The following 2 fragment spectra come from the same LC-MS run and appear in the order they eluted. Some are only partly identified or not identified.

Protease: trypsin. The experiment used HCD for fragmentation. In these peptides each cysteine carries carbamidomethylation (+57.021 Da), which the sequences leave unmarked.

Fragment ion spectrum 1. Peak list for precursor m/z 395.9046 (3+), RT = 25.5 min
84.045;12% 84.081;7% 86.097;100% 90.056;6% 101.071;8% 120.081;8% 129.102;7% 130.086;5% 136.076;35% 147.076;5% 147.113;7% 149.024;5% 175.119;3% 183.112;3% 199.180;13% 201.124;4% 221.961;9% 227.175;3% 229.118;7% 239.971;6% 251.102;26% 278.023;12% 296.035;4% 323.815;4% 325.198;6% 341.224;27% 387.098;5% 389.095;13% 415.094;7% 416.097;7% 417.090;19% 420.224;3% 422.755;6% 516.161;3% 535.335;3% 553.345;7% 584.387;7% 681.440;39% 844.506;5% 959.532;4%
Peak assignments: y1 +K (147.113), y5 (584.387), y6 +P (681.440), y6++ (341.224), y7 +Y (844.506), y7++ (422.755), y8 +D (959.532), b2 +IL (227.175), y1-H2O (129.102), y1-NH3 (130.086), a2 (199.180), internal LD-CO (201.124), internal LD (229.118), internal PGR[Methyl] (325.198), internal PGR[Methyl]PL (535.335), imm(K-NH3) (84.081), imm(L/I) (86.097), imm(Y) (136.076)
Suggested sequence: ILDYPGR[Methyl]PLK
Conf.: probable, 85%
Error: +0.2 ppm | Intensity explained: 62% | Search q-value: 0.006 | Observed mass: 1184.692 Da | Order not shown by the fragments: G6-L9

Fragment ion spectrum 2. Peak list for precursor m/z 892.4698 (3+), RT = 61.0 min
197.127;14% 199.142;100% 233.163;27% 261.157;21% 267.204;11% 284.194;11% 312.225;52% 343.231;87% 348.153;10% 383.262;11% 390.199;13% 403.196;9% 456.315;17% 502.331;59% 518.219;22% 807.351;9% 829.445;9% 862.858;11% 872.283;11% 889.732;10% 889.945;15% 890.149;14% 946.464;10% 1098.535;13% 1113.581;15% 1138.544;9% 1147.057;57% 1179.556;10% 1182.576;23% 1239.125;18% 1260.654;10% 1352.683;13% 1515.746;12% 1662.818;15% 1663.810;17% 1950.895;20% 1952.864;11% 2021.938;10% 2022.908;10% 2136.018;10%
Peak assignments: -
Suggested sequence: not identified
Observed mass: 2674.388 Da